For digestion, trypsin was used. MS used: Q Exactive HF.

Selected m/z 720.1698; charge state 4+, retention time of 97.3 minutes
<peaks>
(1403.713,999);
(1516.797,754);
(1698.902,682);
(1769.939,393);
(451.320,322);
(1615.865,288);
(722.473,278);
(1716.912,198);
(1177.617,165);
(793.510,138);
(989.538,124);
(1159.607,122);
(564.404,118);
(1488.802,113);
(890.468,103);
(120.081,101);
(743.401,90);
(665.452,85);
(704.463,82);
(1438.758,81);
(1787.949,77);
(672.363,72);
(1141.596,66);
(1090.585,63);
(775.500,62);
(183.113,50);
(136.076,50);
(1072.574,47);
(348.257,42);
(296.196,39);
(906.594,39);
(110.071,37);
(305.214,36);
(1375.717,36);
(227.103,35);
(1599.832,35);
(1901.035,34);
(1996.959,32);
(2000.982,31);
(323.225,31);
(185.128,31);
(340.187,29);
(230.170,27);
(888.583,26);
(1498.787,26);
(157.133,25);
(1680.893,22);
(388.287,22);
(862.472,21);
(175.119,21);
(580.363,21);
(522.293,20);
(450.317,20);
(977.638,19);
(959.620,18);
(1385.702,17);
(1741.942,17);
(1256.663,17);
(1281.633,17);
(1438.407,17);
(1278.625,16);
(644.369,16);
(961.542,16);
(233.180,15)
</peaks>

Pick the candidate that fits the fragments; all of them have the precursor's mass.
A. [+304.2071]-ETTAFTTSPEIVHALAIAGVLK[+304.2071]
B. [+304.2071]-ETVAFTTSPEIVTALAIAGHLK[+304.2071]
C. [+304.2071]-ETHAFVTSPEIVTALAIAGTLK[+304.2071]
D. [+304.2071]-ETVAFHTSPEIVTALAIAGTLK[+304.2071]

Option C, [+304.2071]-ETHAFVTSPEIVTALAIAGTLK[+304.2071]. b and y ion matches: 2 for A, 4 for B, 19 for C and 16 for D.

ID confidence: very strong, 99%
What each peak is: 110.071 -> imm(H), 120.081 -> imm(F), 157.133 -> int AL-CO, 185.128 -> int AL, 227.103 -> int PE, 305.214 -> whole tag, 340.187 -> int PEI, 451.320 -> y1, 564.404 -> y2, 644.369 -> a3, 665.452 -> y3, 672.363 -> b3, 704.463 -> y4-H2O, 722.473 -> y4, 743.401 -> b4, 775.500 -> y5-H2O, 793.510 -> y5, 862.472 -> a5, 888.583 -> y6-H2O, 890.468 -> b5, 906.594 -> y6, 959.620 -> y7-H2O, 961.542 -> a6, 977.638 -> y7, 989.538 -> b6, 1072.574 -> b7-H2O, 1090.585 -> b7, 1159.607 -> b8-H2O, 1177.617 -> b8, 1256.663 -> b9-H2O, 1375.717 -> a10, 1385.702 -> b10-H2O, 1403.713 -> b10, 1488.802 -> a11, 1498.787 -> b11-H2O, 1516.797 -> b11, 1615.865 -> b12, 1698.902 -> b13-H2O, 1716.912 -> b13, 1769.939 -> b14-H2O, 1787.949 -> b14, 1901.035 -> b15